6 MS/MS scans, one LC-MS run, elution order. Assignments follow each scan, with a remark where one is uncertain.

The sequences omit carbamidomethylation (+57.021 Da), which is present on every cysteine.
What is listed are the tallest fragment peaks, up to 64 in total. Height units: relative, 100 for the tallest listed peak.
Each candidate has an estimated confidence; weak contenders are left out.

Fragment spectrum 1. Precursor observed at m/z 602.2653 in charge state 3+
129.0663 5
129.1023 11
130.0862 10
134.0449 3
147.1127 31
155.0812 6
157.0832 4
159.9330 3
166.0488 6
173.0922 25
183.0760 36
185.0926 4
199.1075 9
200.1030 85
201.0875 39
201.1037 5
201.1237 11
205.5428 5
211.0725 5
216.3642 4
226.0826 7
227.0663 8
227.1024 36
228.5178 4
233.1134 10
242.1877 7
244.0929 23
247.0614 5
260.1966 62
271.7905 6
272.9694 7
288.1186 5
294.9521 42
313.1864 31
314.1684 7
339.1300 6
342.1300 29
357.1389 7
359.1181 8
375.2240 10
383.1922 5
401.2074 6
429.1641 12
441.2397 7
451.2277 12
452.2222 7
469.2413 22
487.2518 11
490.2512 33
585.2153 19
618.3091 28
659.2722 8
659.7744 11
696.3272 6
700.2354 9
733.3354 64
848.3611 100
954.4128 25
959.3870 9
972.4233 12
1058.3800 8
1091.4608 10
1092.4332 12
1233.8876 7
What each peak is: {"147.11": "y(1)", "260.20": "y(2)", "375.22": "y(3)", "490.25": "y(4)", "618.31": "y(5)", "733.34": "y(6)", "848.36": "y(7)", "659.27": "y(11)(2+)", "200.10": "b(2)", "313.19": "b(3)", "487.25": "b(5)", "129.10": "y(1)-H2O", "130.09": "y(1)-NH3", "242.19": "y(2)-H2O", "959.39": "y(8)-NH3", "183.08": "b(2)-NH3", "383.19": "b(4)-NH3", "469.24": "b(5)-H2O", "185.09": "int(SP)", "199.11": "int(PE-CO)", "201.12": "int(LS)", "227.10": "int(PE)", "244.09": "int(DQ)", "342.13": "int(PED)", "359.12": "int(DQD)", "429.16": "int(SPED)", "585.22": "int(PEDQD)", "201.10": "b(2) M+1", "659.77": "y(11)(2+) M+1"}
Leading candidate: AQLSSPEDQDDQDDIK at M+1
Probability correct: 55%
Not ruled out: AQLSSPEDQ[Deamidated]DDQDDIK (confidence 35%)

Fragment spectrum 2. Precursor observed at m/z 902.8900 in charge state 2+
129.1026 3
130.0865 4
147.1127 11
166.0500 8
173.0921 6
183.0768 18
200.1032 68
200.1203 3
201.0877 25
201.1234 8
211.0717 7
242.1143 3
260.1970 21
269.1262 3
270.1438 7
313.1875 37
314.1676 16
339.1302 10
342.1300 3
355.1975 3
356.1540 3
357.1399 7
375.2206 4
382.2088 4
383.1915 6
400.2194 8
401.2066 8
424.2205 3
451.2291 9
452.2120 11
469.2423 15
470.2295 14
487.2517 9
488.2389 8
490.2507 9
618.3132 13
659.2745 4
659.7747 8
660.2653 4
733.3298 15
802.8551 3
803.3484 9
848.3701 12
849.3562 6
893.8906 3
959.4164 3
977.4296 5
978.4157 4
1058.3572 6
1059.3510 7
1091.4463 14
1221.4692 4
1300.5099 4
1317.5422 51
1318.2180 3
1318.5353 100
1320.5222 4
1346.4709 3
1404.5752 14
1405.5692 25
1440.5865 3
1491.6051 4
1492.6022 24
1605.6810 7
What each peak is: {"147.11": "y(1)", "260.20": "y(2)", "375.22": "y(3)", "490.25": "y(4)", "618.31": "y(5)", "733.33": "y(6)", "848.37": "y(7)", "1221.47": "y(10)", "1318.54": "y(11)", "659.77": "y(11)(2+)", "1405.57": "y(12)", "1492.60": "y(13)", "1605.68": "y(14)", "803.35": "y(14)(2+)", "200.10": "b(2)", "313.19": "b(3)", "400.22": "b(4)", "487.25": "b(5)", "129.10": "y(1)-H2O", "130.09": "y(1)-NH3", "1300.51": "y(11)-H2O", "183.08": "b(2)-NH3", "382.21": "b(4)-H2O", "383.19": "b(4)-NH3", "469.24": "b(5)-H2O", "470.23": "b(5)-NH3", "893.89": "parent-H2O(2+)", "201.12": "int(LS)", "342.13": "int(PED)"}
Leading candidate: AQLSSPEDQ[Deamidated]DDQDDIK
Probability correct: 95%
Mods: deamidation on Q9; Precursor mass error: +0.4 ppm; Cleavages seen: 12 of 15

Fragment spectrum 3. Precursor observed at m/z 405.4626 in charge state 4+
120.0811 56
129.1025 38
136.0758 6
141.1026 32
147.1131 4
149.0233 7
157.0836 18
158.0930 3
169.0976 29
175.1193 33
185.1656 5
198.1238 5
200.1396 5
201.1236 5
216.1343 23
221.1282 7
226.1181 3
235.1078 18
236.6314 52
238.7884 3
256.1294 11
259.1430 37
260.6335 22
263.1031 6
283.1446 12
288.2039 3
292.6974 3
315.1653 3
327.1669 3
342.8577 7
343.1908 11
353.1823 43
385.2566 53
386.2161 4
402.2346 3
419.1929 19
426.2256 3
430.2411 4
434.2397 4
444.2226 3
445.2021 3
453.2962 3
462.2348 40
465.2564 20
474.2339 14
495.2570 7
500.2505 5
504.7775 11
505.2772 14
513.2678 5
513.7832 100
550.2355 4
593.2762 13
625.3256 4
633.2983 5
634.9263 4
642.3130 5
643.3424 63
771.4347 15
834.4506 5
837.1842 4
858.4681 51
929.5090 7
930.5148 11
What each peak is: {"175.12": "y(1)", "288.20": "y(2)", "385.26": "y(3)", "643.34": "y(5)", "771.43": "y(6)", "858.47": "y(7)", "929.51": "y(8)", "465.26": "y(8)(2+)", "513.78": "y(9)(2+)", "342.86": "y(9)(3+)", "200.14": "b(2)", "315.17": "b(3)", "462.23": "b(4)", "593.28": "b(5)", "158.09": "y(1)-NH3", "625.33": "y(5)-H2O", "504.78": "y(9)-H2O(2+)", "444.22": "b(4)-H2O", "434.24": "a(4)", "141.10": "int(PA-CO)", "169.10": "int(PA)", "198.12": "int(SK-H2O)", "216.13": "int(SK)", "235.11": "int(DF-CO)", "256.13": "int(PAS)", "263.10": "int(DF)", "513.27": "int(PASKE)", "642.31": "int(PASKEE)", "120.08": "immonium F", "505.28": "y(9)-H2O(2+) M+1"}
Leading candidate: AKDFMPASKEEPIR
Probability correct: 99%
Mods: none; Precursor mass error: +1.7 ppm; Cleavages seen: 11 of 13

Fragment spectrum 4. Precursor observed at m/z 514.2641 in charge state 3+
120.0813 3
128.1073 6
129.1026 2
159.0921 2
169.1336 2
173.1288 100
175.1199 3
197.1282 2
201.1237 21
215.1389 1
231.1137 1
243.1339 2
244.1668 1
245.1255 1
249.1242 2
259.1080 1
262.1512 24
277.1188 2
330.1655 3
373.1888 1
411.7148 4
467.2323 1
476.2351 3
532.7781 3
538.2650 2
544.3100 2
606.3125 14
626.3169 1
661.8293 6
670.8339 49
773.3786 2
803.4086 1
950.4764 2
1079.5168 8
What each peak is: {"175.12": "y(1)", "262.15": "y(2)", "538.27": "y(4)", "411.71": "y(6)(2+)", "476.24": "y(7)(2+)", "532.78": "y(8)(2+)", "606.31": "y(9)(2+)", "670.83": "y(10)(2+)", "201.12": "b(2)", "330.17": "b(3)", "245.13": "y(2)-NH3", "467.23": "y(7)-H2O(2+)", "661.83": "y(10)-H2O(2+)", "173.13": "a(2)", "215.14": "int(IE-CO)", "243.13": "int(IE)", "249.12": "int(EF-CO)", "259.11": "int(EF-H2O)", "277.12": "int(EF)", "120.08": "immonium F"}
Leading candidate: SIEFLEQRFESR
Probability correct: 99%
Mods: none; Precursor mass error: +1.5 ppm; Cleavages seen: 8 of 11

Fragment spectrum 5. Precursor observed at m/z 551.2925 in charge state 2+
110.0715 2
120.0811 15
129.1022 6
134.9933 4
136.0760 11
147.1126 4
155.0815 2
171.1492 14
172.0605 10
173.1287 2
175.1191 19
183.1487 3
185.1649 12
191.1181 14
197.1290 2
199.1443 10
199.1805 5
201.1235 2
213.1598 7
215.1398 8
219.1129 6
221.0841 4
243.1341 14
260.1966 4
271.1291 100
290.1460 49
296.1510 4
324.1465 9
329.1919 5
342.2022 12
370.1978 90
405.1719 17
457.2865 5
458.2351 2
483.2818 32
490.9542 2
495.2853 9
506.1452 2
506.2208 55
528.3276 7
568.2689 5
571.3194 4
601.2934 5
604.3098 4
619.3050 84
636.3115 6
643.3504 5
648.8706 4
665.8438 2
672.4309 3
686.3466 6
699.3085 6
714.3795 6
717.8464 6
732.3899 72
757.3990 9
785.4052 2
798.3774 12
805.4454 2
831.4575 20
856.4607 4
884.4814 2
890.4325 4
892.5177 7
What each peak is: {"175.12": "y(1)", "290.15": "y(2)", "405.17": "y(3)", "506.22": "y(4)", "619.31": "y(5)", "732.39": "y(6)", "831.46": "y(7)", "172.06": "b(1)", "271.13": "b(2)", "370.20": "b(3)", "483.28": "b(4)", "601.29": "y(5)-H2O", "714.38": "y(6)-H2O", "243.13": "a(2)", "342.20": "a(3)", "171.15": "int(VV-CO)", "185.16": "int(VL-CO)", "197.13": "int(LT-H2O)", "199.14": "int(VV)", "213.16": "int(VL)", "215.14": "int(LT)"}
Leading candidate: [Acetyl]-EVVLLTDDR
Probability correct: 99%
Mods: acetylation on the N-terminus; Precursor mass error: -0.8 ppm; Cleavages seen: 8 of 8

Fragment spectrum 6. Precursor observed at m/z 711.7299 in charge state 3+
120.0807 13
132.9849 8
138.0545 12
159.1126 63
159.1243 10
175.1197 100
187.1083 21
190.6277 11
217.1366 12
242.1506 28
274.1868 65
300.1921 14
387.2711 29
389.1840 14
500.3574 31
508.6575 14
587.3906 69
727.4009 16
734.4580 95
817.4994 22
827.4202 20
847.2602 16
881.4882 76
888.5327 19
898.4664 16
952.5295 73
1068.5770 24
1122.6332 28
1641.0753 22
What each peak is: {"175.12": "y(1)", "274.19": "y(2)", "387.27": "y(3)", "500.36": "y(4)", "587.39": "y(5)", "734.46": "y(6)", "881.49": "y(7)", "952.53": "y(8)", "1122.63": "y(10)", "187.11": "b(2)", "300.19": "b(3)", "827.42": "b(8)", "898.47": "b(9)", "1068.58": "b(11)", "817.50": "y(7)-CH4SO", "888.53": "y(8)-CH4SO", "159.11": "a(2)", "242.15": "int(IQ)", "389.18": "int(GLAM[Oxidation])", "120.08": "immonium F"}
Leading candidate: SVIQEQAAALGLAM[Oxidation]FSLLVR
Probability correct: 99%
Mods: oxidation on M14; Precursor mass error: +0.7 ppm; Cleavages seen: 14 of 19

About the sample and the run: Sample organism: Homo sapiens. The proteins had been digested by trypsin. Fragmentation used: HCD.